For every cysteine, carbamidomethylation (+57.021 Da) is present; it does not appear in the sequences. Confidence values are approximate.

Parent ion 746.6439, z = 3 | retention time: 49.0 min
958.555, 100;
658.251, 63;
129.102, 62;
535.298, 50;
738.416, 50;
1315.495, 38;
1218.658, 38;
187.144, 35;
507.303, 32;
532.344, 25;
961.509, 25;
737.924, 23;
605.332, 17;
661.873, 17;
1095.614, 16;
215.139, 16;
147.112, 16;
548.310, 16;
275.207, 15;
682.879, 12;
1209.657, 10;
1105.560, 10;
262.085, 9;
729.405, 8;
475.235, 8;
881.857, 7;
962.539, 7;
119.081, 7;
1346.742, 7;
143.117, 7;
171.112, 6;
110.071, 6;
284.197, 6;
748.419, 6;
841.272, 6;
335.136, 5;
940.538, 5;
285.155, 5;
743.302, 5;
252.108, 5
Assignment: TLTCYNGIPGDGCGHCPACK
Estimated confidence: 0.90
Mods: only the fixed ones
Mass error: -1.0 ppm
Share of listed intensity explained: 33%
Protein: 7-cyano-7-deazaguanine synthase (queC, A0A6N2XHJ8)
Location: 185-204
Species: Bacteroides intestinalis
Precursor neutral mass: 2236.910 Da
Fragment assignments:
147.112  y1
475.235  y4
1315.495  y12
658.251  y12(2+)
743.302  y14(2+)
881.857  y16(2+)
215.139  b2
129.102  y1-H2O
187.144  a2
285.155  internal NGI
335.136  internal YNG
110.071  imm H
Another precursor seems to contribute: GLLNHPLTDSGLKK, charge 2, m/z 746.93; its peaks: b2 171.112, y2 275.207, b3 284.197, y5 532.344, b5 535.298, y7 748.419, y9 958.555, b9 961.509, y10 1095.614, b11 1105.560, y11 1209.657, b13 1346.742

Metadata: Protein cleavage by trypsin. Setup: Orbitrap Exploris 480, HCD.